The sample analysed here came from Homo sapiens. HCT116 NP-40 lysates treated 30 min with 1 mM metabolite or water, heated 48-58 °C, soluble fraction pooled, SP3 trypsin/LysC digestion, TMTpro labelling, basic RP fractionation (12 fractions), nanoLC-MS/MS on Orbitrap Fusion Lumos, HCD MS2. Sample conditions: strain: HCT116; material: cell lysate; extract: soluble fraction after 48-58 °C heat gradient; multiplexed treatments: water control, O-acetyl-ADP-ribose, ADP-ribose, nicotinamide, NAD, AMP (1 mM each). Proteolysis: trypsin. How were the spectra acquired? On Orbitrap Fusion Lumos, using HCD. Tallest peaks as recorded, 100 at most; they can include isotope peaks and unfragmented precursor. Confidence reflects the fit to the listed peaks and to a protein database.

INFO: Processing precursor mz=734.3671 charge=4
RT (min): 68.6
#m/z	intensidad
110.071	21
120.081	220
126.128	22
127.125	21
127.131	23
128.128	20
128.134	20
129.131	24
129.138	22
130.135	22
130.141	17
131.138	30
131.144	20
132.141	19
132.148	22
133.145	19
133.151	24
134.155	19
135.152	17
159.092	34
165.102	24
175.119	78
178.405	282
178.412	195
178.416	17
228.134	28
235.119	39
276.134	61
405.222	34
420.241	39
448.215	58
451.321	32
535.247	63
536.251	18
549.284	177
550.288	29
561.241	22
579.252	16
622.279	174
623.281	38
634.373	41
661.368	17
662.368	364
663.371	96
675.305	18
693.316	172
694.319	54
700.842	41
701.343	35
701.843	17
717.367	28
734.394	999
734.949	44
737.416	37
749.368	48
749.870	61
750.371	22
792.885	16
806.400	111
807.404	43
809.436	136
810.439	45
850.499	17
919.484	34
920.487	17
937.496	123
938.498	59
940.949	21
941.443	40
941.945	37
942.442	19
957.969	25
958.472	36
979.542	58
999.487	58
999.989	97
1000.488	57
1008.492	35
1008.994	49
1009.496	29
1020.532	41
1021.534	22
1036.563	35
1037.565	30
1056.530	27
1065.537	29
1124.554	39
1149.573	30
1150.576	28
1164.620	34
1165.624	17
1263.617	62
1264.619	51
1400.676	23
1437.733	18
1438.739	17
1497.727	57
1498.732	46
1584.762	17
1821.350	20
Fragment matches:
175.119 → y(1)+
448.215 → y(4)+
535.247 → y(5)+
622.279 → y(6)+
693.316 → y(7)+
806.400 → y(8)+
919.484 → y(9)+
1020.532 → y(10)+
1149.573 → y(11)+
1263.617 → y(12)+
1400.676 → y(13)+
700.842 → y(13)++
1497.727 → y(14)+
749.368 → y(14)++
1584.762 → y(15)+
792.885 → y(15)++
999.487 → y(18)++
420.241 → b(1)+
549.284 → b(2)+
662.368 → b(3)+
809.436 → b(4)+
937.496 → b(5)+
1036.563 → b(6)+
1164.620 → b(7)+
1437.733 → b(9)+
957.969 → b(13)++
1008.492 → b(14)++
675.305 → y(7)-H2O+
940.949 → y(17)-H2O++
941.443 → y(17)-NH3++
999.989 → b(14)-NH3++
1056.530 → b(15)-NH3++
634.373 → a(3)+
228.134 → int QV
235.119 → int PH
276.134 → int FQ
579.252 → int PHNET
110.071 → immonium H
120.081 → immonium F
159.092 → immonium W
126.128 → reporter
127.125 → reporter
127.131 → reporter
128.128 → reporter
128.134 → reporter
129.131 → reporter
129.138 → reporter
130.135 → reporter
130.141 → reporter
131.138 → reporter
131.144 → reporter
132.141 → reporter
132.148 → reporter
133.145 → reporter
133.151 → reporter
134.155 → reporter
135.152 → reporter
536.251 → y(5)+ M+1
550.288 → b(2)+ M+1
623.281 → y(6)+ M+1
663.371 → b(3)+ M+1
694.319 → y(7)+ M+1
701.343 → y(13)++ M+1
701.843 → y(13)++ M+2
749.870 → y(14)++ M+1
750.371 → y(14)++ M+2
807.404 → y(8)+ M+1
810.439 → b(4)+ M+1
920.487 → y(9)+ M+1
938.498 → b(5)+ M+1
941.945 → y(17)-NH3++ M+1
942.442 → y(17)-NH3++ M+2
958.472 → b(13)++ M+1
1000.488 → b(14)-NH3++ M+1
1008.994 → b(14)++ M+1
1009.496 → b(14)++ M+2
1021.534 → y(10)+ M+1
1037.565 → b(6)+ M+1
1150.576 → y(11)+ M+1
1165.624 → b(7)+ M+1
1264.619 → y(12)+ M+1
1438.739 → b(9)+ M+1
1498.732 → y(14)+ M+1
Best candidate: [+304.2071]-DEIFQVQWSPHNETILASSGTDR (99%)
Molecular formula: C122[13C]7H197N33[15N]2O43 | Precursor mass error: -3.0 ppm | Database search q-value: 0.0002 | Organism: Homo sapiens